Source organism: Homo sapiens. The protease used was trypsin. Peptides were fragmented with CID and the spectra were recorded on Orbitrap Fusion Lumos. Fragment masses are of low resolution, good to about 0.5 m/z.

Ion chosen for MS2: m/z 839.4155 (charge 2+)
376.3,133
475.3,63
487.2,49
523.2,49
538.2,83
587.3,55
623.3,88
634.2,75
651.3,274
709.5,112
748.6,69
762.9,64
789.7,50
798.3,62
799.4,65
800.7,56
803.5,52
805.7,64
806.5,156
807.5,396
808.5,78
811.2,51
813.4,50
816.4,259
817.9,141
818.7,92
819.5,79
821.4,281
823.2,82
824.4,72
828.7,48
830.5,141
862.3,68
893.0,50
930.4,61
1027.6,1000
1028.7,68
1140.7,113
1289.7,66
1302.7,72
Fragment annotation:
376.3: y1+ +K[+229.1629]
475.3: y2+ +V
816.4: y5+ +PED
930.4: y6+ +N
1027.6: y7+ +P
1140.7: y8+ +L
1289.7: y9+ +C[+45.9877]
709.5: y10++ +Q
538.2: b4+
651.3: b5+ +L
862.3: b7+ +PN
799.4: y5-NH3+
634.2: b5-NH3+
623.3: a5+
830.5: prec-H2O++
1028.7: y7+ M+1
Proposed sequence: LM[+15.9949]QC[+45.9877]LPNPEDVK[+229.1629] [almost certain]
Modifications: oxidation on M2, methylthio (MMTS) blocking on C4 and a TMT 6/10/11-plex tag on K12
Elemental formula: C68[13C]4H121N16[15N]O22S3
Mass error: +1.5 ppm
Share of listed intensity explained: 55%
Cleavages seen: 8 of 11
Taxon: Homo sapiens
Neutral mass: 1676.816 Da
Residues the ladder does not order: L1-M2, P8-D10